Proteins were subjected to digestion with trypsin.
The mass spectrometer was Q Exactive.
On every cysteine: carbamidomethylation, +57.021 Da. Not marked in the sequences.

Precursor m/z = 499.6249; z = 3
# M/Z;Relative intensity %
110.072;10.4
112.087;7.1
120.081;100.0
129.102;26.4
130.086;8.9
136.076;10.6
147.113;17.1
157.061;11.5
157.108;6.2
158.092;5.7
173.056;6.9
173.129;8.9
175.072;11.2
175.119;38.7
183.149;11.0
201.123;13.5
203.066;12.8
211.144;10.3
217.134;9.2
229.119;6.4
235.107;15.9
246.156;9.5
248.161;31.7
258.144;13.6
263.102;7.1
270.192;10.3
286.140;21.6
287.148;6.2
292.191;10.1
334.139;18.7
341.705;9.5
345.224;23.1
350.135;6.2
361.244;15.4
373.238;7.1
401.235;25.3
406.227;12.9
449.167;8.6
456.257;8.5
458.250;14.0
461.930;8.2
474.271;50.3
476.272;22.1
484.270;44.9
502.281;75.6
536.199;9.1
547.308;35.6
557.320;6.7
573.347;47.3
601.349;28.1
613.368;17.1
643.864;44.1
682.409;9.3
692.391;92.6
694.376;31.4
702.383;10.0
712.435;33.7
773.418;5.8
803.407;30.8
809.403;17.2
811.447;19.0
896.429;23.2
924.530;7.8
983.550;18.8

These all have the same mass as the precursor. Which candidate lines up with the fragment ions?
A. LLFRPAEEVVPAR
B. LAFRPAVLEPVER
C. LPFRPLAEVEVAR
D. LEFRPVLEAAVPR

Choice C (LPFRPLAEVEVAR). b and y ions matched to peaks: 4 for A, 2 for B, 11 for C and 2 for D.

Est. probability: 0.99
Interpreted peaks: 112.087 imm(R-NH3), 120.081 imm(F), 157.108 y(1)-H2O, 158.092 y(1)-NH3, 175.119 y(1), 183.149 a(2), 211.144 b(2), 246.156 y(2), 345.224 y(3), 456.257 y(4)-H2O, 461.930 y(12)+++, 474.271 y(4), 643.864 y(11)++, 692.391 y(12)++, 702.383 y(6), 773.418 y(7), 924.530 b(8), 983.550 y(9)
Likely interfering peptide: RLMTVSDFADITK, charge 3, m/z 499.60; its peaks: 147.113 y(1), 248.161 y(2), 270.192 b(2), 361.244 y(3), 401.235 b(3), 476.272 y(4), 502.281 b(4), 547.308 y(5), 601.349 b(5), 694.376 y(6), 803.407 b(7), 809.403 y(7)